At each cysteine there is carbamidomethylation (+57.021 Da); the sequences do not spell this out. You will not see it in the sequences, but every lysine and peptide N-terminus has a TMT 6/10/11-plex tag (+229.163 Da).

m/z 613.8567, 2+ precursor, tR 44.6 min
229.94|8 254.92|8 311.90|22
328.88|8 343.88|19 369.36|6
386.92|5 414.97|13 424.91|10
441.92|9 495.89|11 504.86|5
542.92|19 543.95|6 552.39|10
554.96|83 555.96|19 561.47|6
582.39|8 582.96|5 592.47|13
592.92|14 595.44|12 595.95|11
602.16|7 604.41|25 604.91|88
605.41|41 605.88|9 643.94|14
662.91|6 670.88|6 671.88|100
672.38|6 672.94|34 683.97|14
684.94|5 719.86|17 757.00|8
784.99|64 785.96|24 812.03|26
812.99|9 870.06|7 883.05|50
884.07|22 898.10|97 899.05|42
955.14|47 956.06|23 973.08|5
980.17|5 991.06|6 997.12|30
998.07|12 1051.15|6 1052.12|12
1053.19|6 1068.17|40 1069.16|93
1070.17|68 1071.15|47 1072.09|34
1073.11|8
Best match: NAQELLGPR (confidence 99%)
Modifications: only the fixed ones; Elemental formula: C50[13C]4H92N15[15N]O16; Calculated mass: 1225.6982 Da; Mass error: +0.5 ppm; Share of listed intensity explained: 57%; Backbone bonds with an ion: 8 of 8; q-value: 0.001; Source protein: Serine protease 56 (PRSS56, P0CW18); Taxon: Homo sapiens; Order taken from the database: none
Ion assignments: y3 at 328.88; b1 at 343.88; a2 at 386.92; b2 at 414.97; y4-NH3 at 424.91; y4 at 441.92; b3 at 542.92; b3 isotope at 543.95; y5 at 554.96; y5 isotope at 555.96; parent-H2O++ at 604.91; a4 at 643.94; b4 at 671.88; y6 at 683.97; y6 isotope at 684.94; a5 at 757.00; b5 at 784.99; b5 isotope at 785.96; y7 at 812.03; y7 isotope at 812.99; a6 at 870.06; y8 at 883.05; y8 isotope at 884.07; b6 at 898.10; b6 isotope at 899.05; b7 at 955.14; b7 isotope at 956.06; b8 at 1052.12; b8 isotope at 1053.19

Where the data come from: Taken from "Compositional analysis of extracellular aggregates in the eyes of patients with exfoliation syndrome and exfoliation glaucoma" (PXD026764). The sample derives from Homo sapiens. Experimental condition: material: lens capsule; fraction: 23% acetonitrile elution step. Proteolytic enzyme: trypsin. Acquired on Orbitrap Fusion with CID. Expect fragment mass errors of up to 0.5 m/z.